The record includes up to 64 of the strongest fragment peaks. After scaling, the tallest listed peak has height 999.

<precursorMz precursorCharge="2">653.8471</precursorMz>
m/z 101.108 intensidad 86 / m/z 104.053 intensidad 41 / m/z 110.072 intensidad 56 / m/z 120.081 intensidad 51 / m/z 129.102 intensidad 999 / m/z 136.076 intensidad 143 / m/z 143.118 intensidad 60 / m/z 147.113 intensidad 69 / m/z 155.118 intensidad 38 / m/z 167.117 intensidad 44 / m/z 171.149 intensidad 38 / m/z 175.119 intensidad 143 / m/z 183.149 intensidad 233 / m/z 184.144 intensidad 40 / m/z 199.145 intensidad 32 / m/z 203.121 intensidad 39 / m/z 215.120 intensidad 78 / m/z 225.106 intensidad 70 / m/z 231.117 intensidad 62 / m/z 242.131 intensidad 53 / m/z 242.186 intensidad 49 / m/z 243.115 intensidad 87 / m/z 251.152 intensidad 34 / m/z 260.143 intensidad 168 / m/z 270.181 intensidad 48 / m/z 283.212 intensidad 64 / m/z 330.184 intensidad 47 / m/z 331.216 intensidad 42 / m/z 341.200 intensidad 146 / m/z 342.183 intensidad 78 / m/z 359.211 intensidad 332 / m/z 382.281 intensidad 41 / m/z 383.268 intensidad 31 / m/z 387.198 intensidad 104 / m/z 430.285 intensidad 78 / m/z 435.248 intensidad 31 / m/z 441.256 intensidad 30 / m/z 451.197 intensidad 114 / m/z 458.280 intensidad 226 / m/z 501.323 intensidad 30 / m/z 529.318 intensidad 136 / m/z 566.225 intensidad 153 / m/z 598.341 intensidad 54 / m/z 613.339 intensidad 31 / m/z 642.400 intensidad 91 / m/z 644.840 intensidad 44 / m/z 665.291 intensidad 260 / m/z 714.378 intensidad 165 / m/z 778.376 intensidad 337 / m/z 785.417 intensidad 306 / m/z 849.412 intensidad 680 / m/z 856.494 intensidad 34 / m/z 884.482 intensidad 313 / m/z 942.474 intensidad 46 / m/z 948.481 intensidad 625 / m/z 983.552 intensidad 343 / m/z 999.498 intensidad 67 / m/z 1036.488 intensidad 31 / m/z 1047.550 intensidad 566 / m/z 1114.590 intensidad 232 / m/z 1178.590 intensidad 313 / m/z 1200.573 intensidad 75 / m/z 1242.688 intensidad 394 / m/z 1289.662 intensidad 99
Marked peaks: {"a1": 101.108, "imm. M": 104.053, "int VV-CO": 171.149, "y1": 175.119, "int VV": 199.145, "int MV-CO": 203.121, "int MV": 231.117, "b2-H2O": 242.131, "b2-NH3": 243.115, "b2": 260.143, "int VVA": 270.181, "int MVV": 330.184, "a3": 331.216, "b3-H2O": 341.200, "b3-NH3": 342.183, "b3": 359.211, "int VVAL": 383.268, "y3-CH4SO": 387.198, "a4": 430.285, "b4-NH3": 441.256, "y3": 451.197, "b4": 458.280, "a5": 501.323, "b5": 529.318, "y4": 566.225, "b6": 642.400, "prec-H2O^2": 644.840, "y5": 665.291, "y6-CH4SO": 714.378, "y6": 778.376, "y7-CH4SO": 785.417, "y7": 849.412, "b8": 856.494, "y8-CH4SO": 884.482, "y8": 948.481, "y9-CH4SO": 983.552, "y9": 1047.550, "y10-CH4SO": 1114.590, "y10": 1178.590}
What it could be:
1. KMVVALVDM[Oxidation]ER (0.99)
Modifications: oxidation on M9; Elemental formula: C55H99N15O17S2; Calculated monoisotopic mass: 1305.6785 Da; Mass error: +0.9 ppm; Intensity explained: 70%; Bond coverage: 9 of 10; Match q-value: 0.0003; Observed mass: 1305.680 Da; Residues whose order the peaks leave open: M9-E10

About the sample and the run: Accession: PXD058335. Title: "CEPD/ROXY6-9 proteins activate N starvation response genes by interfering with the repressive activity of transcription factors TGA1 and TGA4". The sample comes from Arabidopsis thaliana. Proteins were subjected to digestion with trypsin. Source instrument: Q Exactive HF. Where isotope peaks gave a fragment's charge, it was converted to its singly charged m/z.